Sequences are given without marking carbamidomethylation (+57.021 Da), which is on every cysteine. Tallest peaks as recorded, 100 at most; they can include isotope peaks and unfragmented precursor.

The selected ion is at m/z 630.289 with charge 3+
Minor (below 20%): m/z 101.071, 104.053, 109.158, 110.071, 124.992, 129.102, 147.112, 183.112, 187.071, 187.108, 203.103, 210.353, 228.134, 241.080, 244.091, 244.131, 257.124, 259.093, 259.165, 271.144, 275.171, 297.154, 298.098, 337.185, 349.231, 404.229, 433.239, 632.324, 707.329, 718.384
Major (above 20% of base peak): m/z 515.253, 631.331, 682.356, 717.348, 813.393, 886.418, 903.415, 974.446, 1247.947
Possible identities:
- GAVSVGGEEEAGEGEQQQK (strong)
Modified residues: none | Molecular formula: C75H121N23O34 | Calculated monoisotopic mass: 1887.8446 Da | Cleavages seen: 6 of 18 | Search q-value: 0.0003 | Source protein: Uncharacterized protein (CHLRE_06g278169v5, A8J927) | Organism: Chlamydomonas reinhardtii
Identified fragments:
* 903.415 = y8+
* 717.348 = y6+
* 974.446 = y9+
* 297.154 = b4-H2O+
* 129.102 = y1-H2O+
* 244.091 = GGE internal
* 228.134 = b3+
* 187.071 = GE internal
* 147.112 = y1+
* 259.093 = EE internal
* 275.171 = y2+
* 241.080 = EE-H2O internal
* 187.108 = VS internal
* 257.124 = QQ internal
* 101.071 = a2+

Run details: Species sampled: Chlamydomonas reinhardtii. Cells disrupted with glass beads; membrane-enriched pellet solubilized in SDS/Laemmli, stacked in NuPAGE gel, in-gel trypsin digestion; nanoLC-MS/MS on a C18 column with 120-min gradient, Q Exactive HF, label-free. Recorded for this sample: material: cells, membrane-enriched pellet; treatment: control (UV-B blocked); time: 16 h; medium: High Salt Medium. The proteins underwent trypsin digestion. The instrument used was Q Exactive HF.